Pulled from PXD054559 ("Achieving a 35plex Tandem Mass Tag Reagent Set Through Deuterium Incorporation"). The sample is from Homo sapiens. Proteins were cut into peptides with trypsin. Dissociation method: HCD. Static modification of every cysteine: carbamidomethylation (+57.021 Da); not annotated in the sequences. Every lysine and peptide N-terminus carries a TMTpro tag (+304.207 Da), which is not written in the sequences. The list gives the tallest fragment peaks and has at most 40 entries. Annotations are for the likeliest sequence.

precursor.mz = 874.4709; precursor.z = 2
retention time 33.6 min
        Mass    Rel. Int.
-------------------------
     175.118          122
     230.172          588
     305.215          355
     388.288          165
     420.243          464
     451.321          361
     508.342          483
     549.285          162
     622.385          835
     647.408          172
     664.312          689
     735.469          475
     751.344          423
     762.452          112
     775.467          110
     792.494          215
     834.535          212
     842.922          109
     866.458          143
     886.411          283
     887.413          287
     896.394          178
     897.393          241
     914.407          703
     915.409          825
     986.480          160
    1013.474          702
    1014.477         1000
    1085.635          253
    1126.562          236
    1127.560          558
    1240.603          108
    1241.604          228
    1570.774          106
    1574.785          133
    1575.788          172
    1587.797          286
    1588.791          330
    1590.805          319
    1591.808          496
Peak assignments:
intact tag 305.215
b1 420.243
y1 451.321
y2 508.342
b2 549.285
y3 622.385
b3 664.312
y4 735.469
b4 751.344
y5 834.535
a5 886.411
a5 isotope 887.413
b5-H2O 896.394
b5 914.407
b6 1013.474
b7 1126.562
b8 1240.603
ID: DEDSYVINGK
Conf.: 0.99
PTMs: only the fixed ones
Chemical formula: C64[13C]14H124N14[15N]4O26
Cleavages seen: 9 of 9
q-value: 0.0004